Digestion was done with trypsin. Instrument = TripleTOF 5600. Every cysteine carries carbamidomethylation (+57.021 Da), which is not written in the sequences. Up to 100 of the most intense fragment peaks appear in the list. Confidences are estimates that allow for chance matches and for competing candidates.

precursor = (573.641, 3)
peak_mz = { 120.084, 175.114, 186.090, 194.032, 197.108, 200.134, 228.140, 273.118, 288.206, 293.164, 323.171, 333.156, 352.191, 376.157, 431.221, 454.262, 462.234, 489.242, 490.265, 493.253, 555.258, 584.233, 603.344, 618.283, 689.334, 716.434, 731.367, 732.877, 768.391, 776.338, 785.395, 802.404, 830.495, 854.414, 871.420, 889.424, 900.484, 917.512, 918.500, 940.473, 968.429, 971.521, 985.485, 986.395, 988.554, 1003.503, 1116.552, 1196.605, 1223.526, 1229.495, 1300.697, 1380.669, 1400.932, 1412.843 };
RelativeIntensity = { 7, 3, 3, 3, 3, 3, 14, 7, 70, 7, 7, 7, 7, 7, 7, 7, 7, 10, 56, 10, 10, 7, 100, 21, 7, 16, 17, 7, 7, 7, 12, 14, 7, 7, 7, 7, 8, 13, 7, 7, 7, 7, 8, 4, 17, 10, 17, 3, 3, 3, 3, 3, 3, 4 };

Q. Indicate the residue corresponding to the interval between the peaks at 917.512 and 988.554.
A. The difference is 71.042, which corresponds to alanine (A), residue mass 71.037.

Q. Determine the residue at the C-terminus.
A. Residue: arginine (R).

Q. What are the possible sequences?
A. INFNEIASNIISDIR, probability 99%

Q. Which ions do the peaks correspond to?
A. y2 at 288.206; y4 at 490.265; y5 at 603.344; y6 at 716.434; y8 at 917.512; y9 at 988.554; b4 at 489.242; b5 at 618.283; b6 at 731.367; b7 at 802.404; b8 at 889.424; b9 at 1003.503; b10 at 1116.552; y8-NH3 at 900.484; y9-NH3 at 971.521; b7-NH3 at 785.395; b8-H2O at 871.420; b9-H2O at 985.485; int. ASN at 273.118; int. NFN at 376.157

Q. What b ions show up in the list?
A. b4, b5, b6, b7, b8, b9 and b10.